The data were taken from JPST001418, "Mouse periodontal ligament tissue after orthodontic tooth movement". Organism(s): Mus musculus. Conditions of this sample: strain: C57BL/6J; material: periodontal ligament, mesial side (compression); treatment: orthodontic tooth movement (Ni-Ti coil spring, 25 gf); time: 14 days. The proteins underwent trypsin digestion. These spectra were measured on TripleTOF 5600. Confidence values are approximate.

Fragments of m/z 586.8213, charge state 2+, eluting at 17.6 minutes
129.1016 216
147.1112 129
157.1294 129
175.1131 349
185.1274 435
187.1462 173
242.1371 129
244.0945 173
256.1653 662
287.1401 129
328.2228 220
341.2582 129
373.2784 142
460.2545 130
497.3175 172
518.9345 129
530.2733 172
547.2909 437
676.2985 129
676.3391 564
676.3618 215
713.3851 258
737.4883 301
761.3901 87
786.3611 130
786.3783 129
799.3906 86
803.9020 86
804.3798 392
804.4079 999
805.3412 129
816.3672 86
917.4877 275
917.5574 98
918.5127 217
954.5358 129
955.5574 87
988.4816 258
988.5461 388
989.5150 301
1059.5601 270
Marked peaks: 185.1274 b2 | 256.1653 b3 | 287.1401 y2-NH3 | 460.2545 y4 | 497.3175 b5 | 530.2733 y10 2+ | 547.2909 y5 | 676.3391 y6 | 713.3851 b7 | 786.3783 y7-H2O | 804.3798 y7 | 1059.5601 y10
Proposed peptide: LAAIQESGVER 0.99
Calculated mass: 1171.6197 Da | Intensity explained: 39% | Backbone bonds with an ion: 7 of 10 | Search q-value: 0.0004 | Species: Mus musculus | Order not fixed by the main ion series: G8-R11